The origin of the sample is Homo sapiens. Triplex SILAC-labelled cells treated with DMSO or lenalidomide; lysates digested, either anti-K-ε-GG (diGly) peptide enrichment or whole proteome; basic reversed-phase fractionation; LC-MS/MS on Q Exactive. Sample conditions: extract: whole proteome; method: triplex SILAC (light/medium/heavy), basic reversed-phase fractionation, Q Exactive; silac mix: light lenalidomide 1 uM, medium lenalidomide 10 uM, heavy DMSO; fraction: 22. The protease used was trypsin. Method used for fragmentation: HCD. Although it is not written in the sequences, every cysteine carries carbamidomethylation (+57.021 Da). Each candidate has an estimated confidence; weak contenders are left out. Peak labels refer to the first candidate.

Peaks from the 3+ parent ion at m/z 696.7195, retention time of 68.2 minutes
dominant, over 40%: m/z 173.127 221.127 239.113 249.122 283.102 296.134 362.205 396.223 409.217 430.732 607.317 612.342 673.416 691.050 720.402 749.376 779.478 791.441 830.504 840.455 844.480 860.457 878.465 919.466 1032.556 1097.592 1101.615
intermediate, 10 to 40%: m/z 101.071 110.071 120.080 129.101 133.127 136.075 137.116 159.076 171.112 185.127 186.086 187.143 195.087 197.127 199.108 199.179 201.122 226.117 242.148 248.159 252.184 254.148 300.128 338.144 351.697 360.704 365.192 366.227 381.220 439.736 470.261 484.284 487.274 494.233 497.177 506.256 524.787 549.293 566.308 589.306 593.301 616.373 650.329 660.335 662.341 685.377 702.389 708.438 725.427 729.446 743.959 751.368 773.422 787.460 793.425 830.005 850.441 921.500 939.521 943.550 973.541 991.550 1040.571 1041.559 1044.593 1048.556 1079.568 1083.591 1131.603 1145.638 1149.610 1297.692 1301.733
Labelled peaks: 110.071 -> Imm-H | 129.101 -> y1-18 | 159.076 -> AS internal | 171.112 -> GL internal | 173.127 -> SL-28 internal | 185.127 -> LA internal | 195.087 -> HG internal | 199.108 -> PT internal | 201.122 -> SL internal | 239.113 -> b2 | 242.148 -> LGA internal | 248.159 -> y2 | 296.134 -> b3 | 351.697 -> b7-18(2+) | 360.704 -> b7(2+) | 365.192 -> GAHV internal | 381.220 -> a4 | 396.223 -> b8(2+) | 409.217 -> b4 | 430.732 -> b9-18(2+) | 439.736 -> b9(2+) | 470.261 -> y9(2+) | 484.284 -> y4 | 487.274 -> b10-18(2+) | 524.787 -> b11(2+) | 549.293 -> y11(2+) | 566.308 -> b12-18(2+) | 589.306 -> b6-18 | 607.317 -> b6 | 612.342 -> y6 | 691.050 -> precursor-17(3+) | 702.389 -> b7-18 | 720.402 -> b7 | 725.427 -> y7 | 773.422 -> b8-18 | 791.441 -> b8 | 840.455 -> y8 | 860.457 -> b9-18 | 878.465 -> b9 | 921.500 -> y9-18 | 939.521 -> y9 | 973.541 -> b10-18 | 991.550 -> b10 | 1040.571 -> y10 | 1048.556 -> b11 | 1079.568 -> y11-18 | 1097.592 -> y11 | 1131.603 -> b12-18 | 1149.610 -> b12 | 1297.692 -> y13
Putative peptide: THGLPTLASLGTVDLGAHVTK
Certainty: 99%
Modifications: none | Formula: C92H154N26O29 | Monoisotopic mass: 2087.1375 Da | Share of listed intensity explained: 51% | Protein: Transcription factor EC (TFEC, O14948) | Precursor neutral mass: 2087.137 Da | Order not fixed by the main ion series: T1-H2, P5-T6, G16-A17, H18-V19, T20-K21